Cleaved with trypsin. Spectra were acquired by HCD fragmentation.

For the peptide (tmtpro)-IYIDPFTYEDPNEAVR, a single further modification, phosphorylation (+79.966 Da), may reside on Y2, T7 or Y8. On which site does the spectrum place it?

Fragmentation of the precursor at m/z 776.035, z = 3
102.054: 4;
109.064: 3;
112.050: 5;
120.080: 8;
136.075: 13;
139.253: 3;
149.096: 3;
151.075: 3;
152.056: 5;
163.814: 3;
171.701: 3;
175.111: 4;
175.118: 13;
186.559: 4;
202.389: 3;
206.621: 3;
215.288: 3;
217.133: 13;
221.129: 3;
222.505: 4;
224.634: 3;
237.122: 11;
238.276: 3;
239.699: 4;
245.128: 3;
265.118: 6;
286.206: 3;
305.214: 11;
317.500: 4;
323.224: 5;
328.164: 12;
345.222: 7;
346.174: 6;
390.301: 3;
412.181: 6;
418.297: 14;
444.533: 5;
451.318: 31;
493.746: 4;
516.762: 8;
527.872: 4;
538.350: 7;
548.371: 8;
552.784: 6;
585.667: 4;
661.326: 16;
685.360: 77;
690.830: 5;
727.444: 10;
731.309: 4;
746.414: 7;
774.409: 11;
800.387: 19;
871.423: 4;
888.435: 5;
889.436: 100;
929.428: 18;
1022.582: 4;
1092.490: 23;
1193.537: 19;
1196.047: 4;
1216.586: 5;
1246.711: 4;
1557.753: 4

Ion(s) b2 at 661.326, b4 at 889.436 and y10 at 1193.537: match for Y2, no match for T7. b4 at 889.436, y9 at 1092.490 and y10 at 1193.537 can be matched with the modification on Y2, but not with it on Y8. Answer: Y2 ((tmtpro)-IY(ph)IDPFTYEDPNEAVR).

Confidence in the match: very strong
Marked peaks:
102.054	immonium E
120.080	immonium F
136.075	immonium Y
175.118	y1
217.133	internal PF-CO
237.122	internal TY-CO
245.128	internal PF
265.118	internal TY
305.214	tag ion
328.164	internal PFT-H2O
345.222	y3
346.174	internal PFT
390.301	a1
412.181	internal PNEA
418.297	b1
661.326	b2
685.360	y6
746.414	a3
774.409	b3
800.387	y7
871.423	b4-H2O
889.436	b4
929.428	y8
1092.490	y9
1193.537	y10
1216.586	b7-H2O